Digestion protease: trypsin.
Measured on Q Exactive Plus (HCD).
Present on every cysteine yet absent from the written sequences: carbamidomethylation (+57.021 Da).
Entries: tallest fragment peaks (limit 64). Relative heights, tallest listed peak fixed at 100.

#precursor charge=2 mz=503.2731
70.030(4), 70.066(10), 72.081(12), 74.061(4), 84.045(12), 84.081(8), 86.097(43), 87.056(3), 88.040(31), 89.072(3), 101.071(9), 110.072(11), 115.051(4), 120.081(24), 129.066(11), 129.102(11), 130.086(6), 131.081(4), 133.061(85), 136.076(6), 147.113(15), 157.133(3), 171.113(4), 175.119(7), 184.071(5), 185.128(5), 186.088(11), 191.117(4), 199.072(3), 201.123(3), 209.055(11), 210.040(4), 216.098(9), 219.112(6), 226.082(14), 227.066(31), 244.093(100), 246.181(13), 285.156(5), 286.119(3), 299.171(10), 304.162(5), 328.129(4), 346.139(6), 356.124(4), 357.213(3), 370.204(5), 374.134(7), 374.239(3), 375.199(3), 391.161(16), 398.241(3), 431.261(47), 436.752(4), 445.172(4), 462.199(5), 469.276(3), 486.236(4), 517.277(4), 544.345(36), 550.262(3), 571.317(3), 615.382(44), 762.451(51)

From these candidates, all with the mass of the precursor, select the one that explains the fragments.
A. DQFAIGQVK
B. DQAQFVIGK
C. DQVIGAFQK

Candidate A: DQFAIGQVK. Matched b and y ion counts: 10 for A, 3 for B and 3 for C.

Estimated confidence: 99%
Labelled peaks:
| m/z | ion |
|---|---|
| 72.081 | Imm-V |
| 84.045 | Imm-Q-NH3 |
| 84.081 | Imm-K-NH3 |
| 86.097 | Imm-L/I |
| 88.040 | a1 |
| 101.071 | Imm-Q |
| 120.081 | Imm-F |
| 129.102 | y1-H2O |
| 130.086 | y1-NH3 |
| 147.113 | y1 |
| 157.133 | int AI-CO |
| 171.113 | int IG |
| 185.128 | int AI |
| 186.088 | int GQ |
| 191.117 | int FA-CO |
| 216.098 | a2 |
| 219.112 | int FA |
| 226.082 | b2-H2O |
| 227.066 | b2-NH3 |
| 244.093 | b2 |
| 246.181 | y2 |
| 285.156 | int GQV |
| 299.171 | int IGQ |
| 357.213 | y3-NH3 |
| 374.134 | b3-NH3 |
| 374.239 | y3 |
| 391.161 | b3 |
| 398.241 | int IGQV |
| 431.261 | y4 |
| 445.172 | b4-NH3 |
| 462.199 | b4 |
| 544.345 | y5 |
| 615.382 | y6 |
| 762.451 | y7 |